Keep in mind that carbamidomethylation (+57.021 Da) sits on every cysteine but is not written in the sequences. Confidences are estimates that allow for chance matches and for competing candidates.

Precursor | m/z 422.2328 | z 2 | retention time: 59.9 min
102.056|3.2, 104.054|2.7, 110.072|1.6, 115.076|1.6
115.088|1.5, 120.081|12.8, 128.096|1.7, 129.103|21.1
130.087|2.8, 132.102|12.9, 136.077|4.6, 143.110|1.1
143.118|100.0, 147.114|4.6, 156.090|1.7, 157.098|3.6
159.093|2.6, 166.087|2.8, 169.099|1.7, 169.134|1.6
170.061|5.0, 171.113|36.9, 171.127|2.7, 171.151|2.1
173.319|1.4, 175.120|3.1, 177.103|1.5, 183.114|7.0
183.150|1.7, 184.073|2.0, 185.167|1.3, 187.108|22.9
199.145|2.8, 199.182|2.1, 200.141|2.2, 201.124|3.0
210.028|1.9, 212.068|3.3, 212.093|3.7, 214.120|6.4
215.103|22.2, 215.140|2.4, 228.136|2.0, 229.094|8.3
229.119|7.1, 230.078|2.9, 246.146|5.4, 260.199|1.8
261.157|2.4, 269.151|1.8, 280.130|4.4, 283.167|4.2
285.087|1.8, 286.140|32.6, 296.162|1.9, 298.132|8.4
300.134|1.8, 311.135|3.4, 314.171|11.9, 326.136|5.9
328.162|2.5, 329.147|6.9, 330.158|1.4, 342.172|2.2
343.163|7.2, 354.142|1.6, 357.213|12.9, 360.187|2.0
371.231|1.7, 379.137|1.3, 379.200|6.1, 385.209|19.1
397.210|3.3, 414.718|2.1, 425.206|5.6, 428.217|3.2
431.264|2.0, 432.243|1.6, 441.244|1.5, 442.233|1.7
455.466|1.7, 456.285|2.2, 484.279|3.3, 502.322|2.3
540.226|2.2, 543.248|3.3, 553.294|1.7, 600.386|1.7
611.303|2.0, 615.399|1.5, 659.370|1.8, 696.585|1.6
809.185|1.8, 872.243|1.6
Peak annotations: 132.102 [y1 +L] | 246.146 [y2 +N] | 360.187 [y3 +N] | 171.113 [b2 +AV] | 286.140 [b3 +D] | 385.209 [b4 +V] | 484.279 [b5 +V] | 228.136 [y2-H2O] | 229.119 [y2-NH3] | 343.163 [y3-NH3] | 441.244 [y4-H2O] | 442.233 [y4-NH3] | 143.118 [a2] | 357.213 [a4] | 456.285 [a5] | 171.151 [internal VV-CO] | 187.108 [internal VD-CO] | 199.145 [internal VV] | 214.120 [internal VN] | 215.103 [internal VD] | 229.094 [internal NN] | 314.171 [internal VDV] | 328.162 [internal VNN] | 428.217 [internal DVVN]
Candidates:
1) AVDVVNNL [99%]
Modifications: none
Molecular formula: C36H62N10O13
Observed mass: 842.451 Da
Cleavage: one end was not made by the enzyme

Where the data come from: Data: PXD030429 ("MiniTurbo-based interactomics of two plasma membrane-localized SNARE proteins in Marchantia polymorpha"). The sample analysed here came from Marchantia polymorpha. Proteolytic enzyme: trypsin. Run on Q Exactive, fragmented with HCD.